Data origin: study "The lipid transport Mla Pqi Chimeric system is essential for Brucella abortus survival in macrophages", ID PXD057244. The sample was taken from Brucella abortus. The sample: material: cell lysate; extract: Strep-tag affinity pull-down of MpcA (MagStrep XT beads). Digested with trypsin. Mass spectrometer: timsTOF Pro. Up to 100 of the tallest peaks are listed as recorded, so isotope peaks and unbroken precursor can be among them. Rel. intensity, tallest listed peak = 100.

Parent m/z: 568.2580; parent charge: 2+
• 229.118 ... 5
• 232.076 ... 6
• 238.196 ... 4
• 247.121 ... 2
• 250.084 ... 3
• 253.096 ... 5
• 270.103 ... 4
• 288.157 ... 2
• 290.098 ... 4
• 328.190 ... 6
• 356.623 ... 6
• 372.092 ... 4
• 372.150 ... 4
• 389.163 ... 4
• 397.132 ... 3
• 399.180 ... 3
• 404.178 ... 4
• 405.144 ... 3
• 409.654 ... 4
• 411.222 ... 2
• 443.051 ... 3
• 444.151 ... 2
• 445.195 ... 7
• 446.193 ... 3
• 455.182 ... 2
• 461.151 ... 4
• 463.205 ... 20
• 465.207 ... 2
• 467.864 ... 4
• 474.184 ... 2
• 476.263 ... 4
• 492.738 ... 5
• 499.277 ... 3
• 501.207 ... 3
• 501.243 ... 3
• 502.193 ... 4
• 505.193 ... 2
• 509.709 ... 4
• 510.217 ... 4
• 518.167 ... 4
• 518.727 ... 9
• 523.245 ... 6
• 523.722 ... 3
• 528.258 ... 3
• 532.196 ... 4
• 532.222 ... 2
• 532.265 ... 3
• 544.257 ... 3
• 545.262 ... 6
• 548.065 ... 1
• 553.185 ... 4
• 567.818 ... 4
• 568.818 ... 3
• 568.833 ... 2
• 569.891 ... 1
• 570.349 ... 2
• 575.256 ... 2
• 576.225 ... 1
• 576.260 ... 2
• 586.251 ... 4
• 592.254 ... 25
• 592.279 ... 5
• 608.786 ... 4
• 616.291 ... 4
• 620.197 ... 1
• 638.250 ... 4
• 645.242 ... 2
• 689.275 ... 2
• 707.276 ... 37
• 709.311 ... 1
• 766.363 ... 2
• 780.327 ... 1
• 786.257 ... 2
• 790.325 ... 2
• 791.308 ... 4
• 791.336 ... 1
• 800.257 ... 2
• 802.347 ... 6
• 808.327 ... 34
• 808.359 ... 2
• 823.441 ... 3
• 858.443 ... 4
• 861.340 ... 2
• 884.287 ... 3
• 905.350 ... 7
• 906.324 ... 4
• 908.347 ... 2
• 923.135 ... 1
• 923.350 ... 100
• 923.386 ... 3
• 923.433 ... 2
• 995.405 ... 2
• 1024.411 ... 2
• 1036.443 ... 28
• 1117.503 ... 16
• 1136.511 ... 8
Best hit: VLDTDEGAC[Carbamidomethyl]R
ID confidence: almost certain, 99%
Alternative assignments: n/a
Mods: carbamidomethylation on C9
Calculated mass: 1134.4975 Da
Intensity explained: 57%
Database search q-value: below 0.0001
Species: Brucella abortus
Precursor neutral mass: 1134.501 Da
Order taken from the database: G7-R10
Fragment ions:
229.118 int. LD
232.076 int. AC[Carbamidomethyl]
328.190 b3
389.163 y3-NH3
411.222 b4-H2O
445.195 int. LDTD
461.151 int. DTDE
463.205 y4
509.709 y9-H2O(2+)
510.217 y9-NH3(2+)
518.727 y9(2+)
544.257 b5
592.254 y5
689.275 y6-H2O
707.276 y6
790.325 y7-H2O
791.308 y7-NH3
808.327 y7
905.350 y8-H2O
906.324 y8-NH3
923.350 y8
1036.443 y9